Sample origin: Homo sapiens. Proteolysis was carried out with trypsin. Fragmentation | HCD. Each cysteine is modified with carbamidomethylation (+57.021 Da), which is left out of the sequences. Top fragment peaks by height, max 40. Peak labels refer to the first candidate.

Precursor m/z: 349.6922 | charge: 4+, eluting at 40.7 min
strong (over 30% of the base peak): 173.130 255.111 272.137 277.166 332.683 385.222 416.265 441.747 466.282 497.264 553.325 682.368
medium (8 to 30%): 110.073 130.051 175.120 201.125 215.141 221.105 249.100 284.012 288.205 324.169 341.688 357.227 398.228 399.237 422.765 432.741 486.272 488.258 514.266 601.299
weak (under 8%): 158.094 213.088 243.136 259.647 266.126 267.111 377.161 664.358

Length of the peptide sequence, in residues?
Residues: 11.

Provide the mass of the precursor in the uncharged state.
1394.740 Da; that is (m/z − 1.00728) times 4.

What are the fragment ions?
b2 (272.137); b2-NH3 (255.111); y4 (553.325); b3 (385.222); y4 2+ (277.166); int SL-CO (173.130); y3 (416.265); y5-H2O 2+ (332.683); y5 (682.368); y7 2+ (441.747); y8-H2O 2+ (497.264); y1 (175.120); y2 (288.205); y6 2+ (398.228); a3 (357.227); imm. H (110.073); y5 2+ (341.688); b4 (514.266); int EH-H2O (249.100); y3-NH3 (399.237); int SL (201.125); int LE-CO (215.141); a4 (486.272); b5 (601.299); y7-H2O 2+ (432.741); y5-H2O (664.358); int EH (267.111); int LE (243.136); int HQ (266.126); y1-NH3 (158.094)

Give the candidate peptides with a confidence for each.
DRLESLEHQLR
Certainty: 99%
Alternative assignments: none in contention

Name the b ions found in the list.
b2, b3, b4 and b5.